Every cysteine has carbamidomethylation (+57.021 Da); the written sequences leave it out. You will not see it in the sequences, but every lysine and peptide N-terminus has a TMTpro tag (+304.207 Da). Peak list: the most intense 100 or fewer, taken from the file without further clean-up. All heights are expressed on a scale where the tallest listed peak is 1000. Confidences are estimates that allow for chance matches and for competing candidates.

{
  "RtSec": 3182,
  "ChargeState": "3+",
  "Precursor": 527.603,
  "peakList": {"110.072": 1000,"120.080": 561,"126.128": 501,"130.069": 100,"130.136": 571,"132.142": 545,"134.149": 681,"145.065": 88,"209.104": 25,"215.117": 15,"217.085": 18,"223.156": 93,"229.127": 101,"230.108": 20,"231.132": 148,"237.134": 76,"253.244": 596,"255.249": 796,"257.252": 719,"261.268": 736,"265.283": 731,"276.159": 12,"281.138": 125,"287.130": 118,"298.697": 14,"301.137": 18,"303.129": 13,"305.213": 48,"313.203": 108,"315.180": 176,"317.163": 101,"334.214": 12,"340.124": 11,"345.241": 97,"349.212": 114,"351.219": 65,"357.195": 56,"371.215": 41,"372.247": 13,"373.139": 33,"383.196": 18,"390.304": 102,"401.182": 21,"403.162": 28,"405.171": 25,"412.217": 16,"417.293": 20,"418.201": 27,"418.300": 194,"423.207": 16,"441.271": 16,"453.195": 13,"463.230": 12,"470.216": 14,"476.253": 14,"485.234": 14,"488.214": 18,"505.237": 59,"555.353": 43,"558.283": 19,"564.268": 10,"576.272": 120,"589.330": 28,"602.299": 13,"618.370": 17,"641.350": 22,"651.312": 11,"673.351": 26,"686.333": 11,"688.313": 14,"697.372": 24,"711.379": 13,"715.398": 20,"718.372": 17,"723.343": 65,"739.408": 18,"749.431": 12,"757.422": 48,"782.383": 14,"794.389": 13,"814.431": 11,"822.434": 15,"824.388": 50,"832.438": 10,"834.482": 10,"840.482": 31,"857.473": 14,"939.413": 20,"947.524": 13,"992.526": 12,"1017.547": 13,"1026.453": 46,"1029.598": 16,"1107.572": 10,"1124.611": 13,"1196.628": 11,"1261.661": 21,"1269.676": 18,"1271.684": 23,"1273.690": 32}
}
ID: IHSDTFASGGER, probability 99%
PTMs: only the fixed ones
Formula: C61[13C]7H106N18[15N]2O23
Matched intensity: 45%
Observed mass: 1579.787 Da
Stretches of unproven order: G9-R12
Interpreted peaks:
418.201 y4
505.237 y5
576.272 y6
723.343 y7
824.388 y8
939.413 y9
470.216 y9(2+)
1026.453 y10
418.300 b1
555.353 b2
757.422 b4
287.130 y2-17
401.182 y4-17
488.214 y5-17
739.408 b4-18
390.304 a1
340.124 internal HSD
110.072 imm H
120.080 imm F
305.213 intact tag
126.128 reporter
130.136 reporter
132.142 reporter
134.149 reporter

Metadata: The specimen is from Cricetulus griseus. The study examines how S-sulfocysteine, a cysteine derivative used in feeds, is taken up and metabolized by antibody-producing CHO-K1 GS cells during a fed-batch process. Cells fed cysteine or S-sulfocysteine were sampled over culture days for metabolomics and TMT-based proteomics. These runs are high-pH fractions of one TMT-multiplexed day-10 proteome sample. The sample: run type: fraction series; strain: CHO-K1 GS; material: cells; extract: tryptic peptides, high pH reversed-phase fraction; fraction: fraction 2. Protease used: trypsin. MS instrument: timsTOF Pro.